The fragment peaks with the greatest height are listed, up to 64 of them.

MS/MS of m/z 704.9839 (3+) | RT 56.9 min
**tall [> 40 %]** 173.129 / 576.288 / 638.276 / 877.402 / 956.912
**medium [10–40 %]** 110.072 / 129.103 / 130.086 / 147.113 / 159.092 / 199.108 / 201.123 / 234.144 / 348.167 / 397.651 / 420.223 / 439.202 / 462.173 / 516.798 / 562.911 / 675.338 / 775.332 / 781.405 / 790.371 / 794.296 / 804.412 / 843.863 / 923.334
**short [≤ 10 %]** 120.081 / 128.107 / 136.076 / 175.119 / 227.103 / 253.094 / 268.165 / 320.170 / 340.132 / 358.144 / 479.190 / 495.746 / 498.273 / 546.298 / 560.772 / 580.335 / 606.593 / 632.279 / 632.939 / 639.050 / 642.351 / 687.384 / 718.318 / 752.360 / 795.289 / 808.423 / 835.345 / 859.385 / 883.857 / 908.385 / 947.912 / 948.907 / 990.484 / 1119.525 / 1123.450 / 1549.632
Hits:
1. SIPEHDEADEISDENREK - 0.99
Elemental formula: C85H133N25O38 | Monoisotopic mass: 2111.9243 Da | Explained intensity: 60% | Bonds covered: 11 of 17 | Neutral mass: 2111.930 Da | Residues the ladder does not order: S1-I2, D6-D9, N15-E17
Peak annotations: 147.11 [y1], 546.30 [y4], 675.34 [y5], 790.37 [y6], 877.40 [y7], 439.20 [y7++], 990.48 [y8], 495.75 [y8++], 1119.53 [y9], 775.33 [y13++], 843.86 [y14++], 908.39 [y15++], 956.91 [y16++], 638.28 [y16+++], 201.12 [b2], 1123.45 [b10], 129.10 [y1-H2O], 130.09 [y1-NH3], 859.39 [y7-H2O], 835.35 [y14-NH3++], 947.91 [y16-H2O++], 173.13 [a2], 199.11 [internal-PE-CO], 227.10 [internal-PE], 253.09 [internal-HD], 479.19 [internal-PEHD], 110.07 [immonium H]

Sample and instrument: The sample is from Homo sapiens. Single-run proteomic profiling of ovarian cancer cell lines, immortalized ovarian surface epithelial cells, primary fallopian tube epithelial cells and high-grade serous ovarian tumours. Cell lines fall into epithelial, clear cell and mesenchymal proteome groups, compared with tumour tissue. Precursors were fragmented using HCD.